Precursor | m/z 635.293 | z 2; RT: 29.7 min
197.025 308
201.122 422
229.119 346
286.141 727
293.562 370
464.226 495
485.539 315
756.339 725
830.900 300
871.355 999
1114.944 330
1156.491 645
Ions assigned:
m/z 871.355: y7
m/z 286.141: b3
m/z 756.339: y6
m/z 1156.491: y10
m/z 464.226: y4
m/z 201.122: internal DI-CO
m/z 229.119: internal DI
Assignment: LGDIDYESVCR (99%)
Calculated monoisotopic mass: 1268.5707 Da
Matched intensity: 73%
Cleavages seen: 5 of 10
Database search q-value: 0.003
Residues whose order the peaks leave open: G2-D3, Y6-E7, S8-R11

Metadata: The sample: organism: Plasmodium falciparum. Protein cleavage by trypsin. Acquired with HCD fragmentation.